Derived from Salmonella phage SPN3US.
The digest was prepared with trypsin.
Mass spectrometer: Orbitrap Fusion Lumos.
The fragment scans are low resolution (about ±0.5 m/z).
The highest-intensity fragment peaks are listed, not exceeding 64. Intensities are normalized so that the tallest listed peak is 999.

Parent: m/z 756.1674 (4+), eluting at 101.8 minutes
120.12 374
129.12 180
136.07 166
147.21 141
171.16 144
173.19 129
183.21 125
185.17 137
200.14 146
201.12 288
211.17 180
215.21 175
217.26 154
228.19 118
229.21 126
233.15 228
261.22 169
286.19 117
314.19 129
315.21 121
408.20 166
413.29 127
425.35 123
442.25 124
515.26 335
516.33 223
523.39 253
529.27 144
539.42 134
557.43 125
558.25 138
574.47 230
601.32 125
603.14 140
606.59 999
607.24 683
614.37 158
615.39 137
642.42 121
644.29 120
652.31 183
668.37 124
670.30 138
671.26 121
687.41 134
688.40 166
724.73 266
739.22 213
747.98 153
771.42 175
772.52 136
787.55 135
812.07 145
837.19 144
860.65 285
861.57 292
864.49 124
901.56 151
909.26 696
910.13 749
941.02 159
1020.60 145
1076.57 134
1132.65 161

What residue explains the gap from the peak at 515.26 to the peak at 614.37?
gap=99.11; residue=valine (V); residue mass=99.07

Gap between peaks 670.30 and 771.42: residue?
Peak-to-peak difference 101.12; matches threonine (T), residue mass 101.05.

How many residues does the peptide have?
Peptide length = 28 residues.

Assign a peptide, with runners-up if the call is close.
MTNPLLTSFSLPPFSAIKPEHVVPAVTK (high)

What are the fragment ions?
Imm-F: 120.12
y1-H2O: 129.12
y1: 147.21
b2: 233.15
y5: 515.26
b5: 557.43
y17+++: 606.59
y6: 614.37
y18+++: 644.29
b6: 670.30
b7: 771.42
y15++: 812.07
y16++: 860.65
y17++: 909.26
y10: 1076.57

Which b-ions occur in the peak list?
b2, b5, b6 and b7.

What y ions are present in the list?
y1, y5, y6, y10, y15, y16, y17 and y18.